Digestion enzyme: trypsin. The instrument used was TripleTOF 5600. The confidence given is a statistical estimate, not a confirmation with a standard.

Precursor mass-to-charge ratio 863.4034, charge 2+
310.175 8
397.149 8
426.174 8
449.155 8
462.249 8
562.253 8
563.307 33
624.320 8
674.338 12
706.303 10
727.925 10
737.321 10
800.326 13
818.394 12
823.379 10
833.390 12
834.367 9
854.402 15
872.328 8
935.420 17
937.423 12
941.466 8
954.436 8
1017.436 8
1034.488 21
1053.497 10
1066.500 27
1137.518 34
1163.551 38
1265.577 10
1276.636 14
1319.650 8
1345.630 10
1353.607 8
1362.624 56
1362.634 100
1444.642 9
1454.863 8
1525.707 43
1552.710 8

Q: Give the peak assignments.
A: y2 +YK at 310.175, y5 +PGV at 563.307, y7 +ME at 823.379, y8 +N at 937.423, y9 +E at 1066.500, y10 +A at 1137.518, y11 +Q at 1265.577, y12 +P at 1362.634, y13 +Y at 1525.707, b9 at 1034.488, y6-18 at 674.338, y12-17 at 1345.630, b9-17 at 1017.436, prec-18(2+) at 854.402

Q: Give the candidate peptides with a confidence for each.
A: {"SLYPQAENMEPGVYK": "very high, 99%"}

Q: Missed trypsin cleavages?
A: No missed sites.

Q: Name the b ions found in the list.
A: b9.

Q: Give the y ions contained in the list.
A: y2, y5, y7, y8, y9, y10, y11, y12 and y13.

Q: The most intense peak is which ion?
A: m/z 1362.634 is due to y12, that is, the last 12 residues (PQAENMEPGVYK), charge 1+.